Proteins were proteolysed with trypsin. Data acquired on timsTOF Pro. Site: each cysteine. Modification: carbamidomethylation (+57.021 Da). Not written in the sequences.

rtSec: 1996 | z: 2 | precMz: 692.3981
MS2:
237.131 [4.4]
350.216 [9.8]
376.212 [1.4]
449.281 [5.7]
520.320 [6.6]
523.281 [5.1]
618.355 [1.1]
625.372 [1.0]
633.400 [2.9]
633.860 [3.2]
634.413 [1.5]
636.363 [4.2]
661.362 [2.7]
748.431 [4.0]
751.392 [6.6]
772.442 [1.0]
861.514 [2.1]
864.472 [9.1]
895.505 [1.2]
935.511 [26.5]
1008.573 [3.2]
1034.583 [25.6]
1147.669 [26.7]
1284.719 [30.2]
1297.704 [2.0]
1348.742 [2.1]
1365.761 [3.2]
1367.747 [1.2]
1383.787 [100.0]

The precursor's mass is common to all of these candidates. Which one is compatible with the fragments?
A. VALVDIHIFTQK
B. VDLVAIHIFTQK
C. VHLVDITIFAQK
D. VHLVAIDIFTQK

The answer is D. A count of matched b and y ions gives 7 for A, 7 for B, 7 for C and 17 for D.

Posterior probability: 99%
Interpreted peaks:
237.131 b2
350.216 b3
376.212 y3
449.281 b4
520.320 b5
523.281 y4
618.355 y5-H2O
633.400 b6
633.860 y11-H2O 2+
636.363 y5
748.431 b7
751.392 y6
861.514 b8
864.472 y7
935.511 y8
1008.573 b9
1034.583 y9
1147.669 y10
1284.719 y11
1383.787 prec